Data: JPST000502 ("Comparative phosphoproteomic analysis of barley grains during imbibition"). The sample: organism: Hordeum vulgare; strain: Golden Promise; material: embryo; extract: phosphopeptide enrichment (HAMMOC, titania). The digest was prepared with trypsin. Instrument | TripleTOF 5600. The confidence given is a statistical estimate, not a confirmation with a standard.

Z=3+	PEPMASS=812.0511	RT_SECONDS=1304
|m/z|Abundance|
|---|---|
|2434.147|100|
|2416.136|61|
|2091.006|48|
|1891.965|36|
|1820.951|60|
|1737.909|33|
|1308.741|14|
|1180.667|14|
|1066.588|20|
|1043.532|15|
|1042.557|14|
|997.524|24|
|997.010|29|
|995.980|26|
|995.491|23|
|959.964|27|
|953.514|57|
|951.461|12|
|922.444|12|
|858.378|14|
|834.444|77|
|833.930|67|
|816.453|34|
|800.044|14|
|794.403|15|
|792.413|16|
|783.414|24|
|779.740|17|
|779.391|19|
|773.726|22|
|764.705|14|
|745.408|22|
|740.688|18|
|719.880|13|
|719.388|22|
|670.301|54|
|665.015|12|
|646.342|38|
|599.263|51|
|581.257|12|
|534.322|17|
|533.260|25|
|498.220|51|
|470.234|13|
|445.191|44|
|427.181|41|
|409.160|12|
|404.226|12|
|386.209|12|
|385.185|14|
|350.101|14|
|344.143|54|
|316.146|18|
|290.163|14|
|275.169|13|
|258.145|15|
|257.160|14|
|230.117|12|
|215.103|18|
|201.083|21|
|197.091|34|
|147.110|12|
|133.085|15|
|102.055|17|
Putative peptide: [Acetyl]-TAETAT[Phospho]ATQEELLHAVLEEQK
Confidence: likely
Competing matches: [Acetyl]-TAET[Phospho]ATATQEELLHAVLEEQK (unlikely)
Positional isomers that this scan does not fully resolve.
Ion assignments, taking the likeliest candidate:
  147.110 y1
  275.169 y2
  533.260 y4
  646.342 y5
  745.408 y6
  816.453 y7
  953.514 y8
  1066.588 y9
  1308.741 y11
  719.388 y12++
  783.414 y13++
  833.930 y14++
  1737.909 y15
  959.964 y16++
  995.491 y17++
  2091.006 y18
  740.688 y19+++
  215.103 b2
  344.143 b3
  445.191 b4
  951.461 b17++
  257.160 y2-H2O
  258.145 y2-NH3
  386.209 y3-H2O
  1820.951 y16-H3PO4
  1891.965 y17-H3PO4
  997.010 y18-H3PO4++
  197.091 b2-H2O
  427.181 b4-H2O
  498.220 b5-H2O
  599.263 b6-H3PO4
  670.301 b7-H3PO4
  316.146 a3
  779.391 parent-H3PO4+++
  2434.147 parent
  102.055 imm(E)